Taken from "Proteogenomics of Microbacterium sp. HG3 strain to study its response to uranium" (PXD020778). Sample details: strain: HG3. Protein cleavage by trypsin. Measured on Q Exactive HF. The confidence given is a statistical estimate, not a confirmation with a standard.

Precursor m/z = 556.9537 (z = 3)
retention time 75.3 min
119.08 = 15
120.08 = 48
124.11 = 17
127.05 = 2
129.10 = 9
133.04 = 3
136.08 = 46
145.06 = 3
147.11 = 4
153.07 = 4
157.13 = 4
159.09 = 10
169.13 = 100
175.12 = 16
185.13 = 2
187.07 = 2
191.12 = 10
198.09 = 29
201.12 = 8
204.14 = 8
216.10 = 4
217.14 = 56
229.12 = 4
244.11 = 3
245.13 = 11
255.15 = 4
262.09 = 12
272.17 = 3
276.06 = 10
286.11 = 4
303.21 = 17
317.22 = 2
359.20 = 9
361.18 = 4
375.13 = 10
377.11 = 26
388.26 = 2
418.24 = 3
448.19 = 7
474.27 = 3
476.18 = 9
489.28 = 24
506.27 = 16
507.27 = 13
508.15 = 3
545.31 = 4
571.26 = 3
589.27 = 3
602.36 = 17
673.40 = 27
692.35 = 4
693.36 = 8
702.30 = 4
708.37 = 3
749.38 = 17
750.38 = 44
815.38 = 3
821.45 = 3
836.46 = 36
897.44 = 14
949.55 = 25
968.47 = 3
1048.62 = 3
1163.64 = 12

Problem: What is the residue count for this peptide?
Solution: It contains 14 residues.

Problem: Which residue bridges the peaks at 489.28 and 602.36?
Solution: Measured gap 113.08 versus residue mass 113.08: a match to leucine or isoleucine (L/I).

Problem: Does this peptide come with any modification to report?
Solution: Affirmative: carbamidomethylation on C4.

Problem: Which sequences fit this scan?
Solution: LMTC[Carbamidomethyl]DVLYALADRK (prob. 99%)

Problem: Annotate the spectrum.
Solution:
129.10 y(1)-H2O
133.04 imm(C(cam))
136.08 imm(Y)
147.11 y(1)
217.14 a(2)
245.13 b(2)
303.21 y(2)
375.13 int. C[Carbamidomethyl]DV
377.11 int. TC[Carbamidomethyl]D
418.24 y(3)
476.18 int. TC[Carbamidomethyl]DV
489.28 y(4)
508.15 int. MTC[Carbamidomethyl]D
602.36 y(5)
673.40 y(6)
702.30 b(6)-H2O
815.38 b(7)-H2O
836.46 y(7)
949.55 y(8)
1048.62 y(9)
1163.64 y(10)

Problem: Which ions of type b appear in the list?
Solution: b2.

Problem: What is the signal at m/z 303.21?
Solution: m/z 303.21 represents y(2), namely the last 2 residues (RK), charge 1+.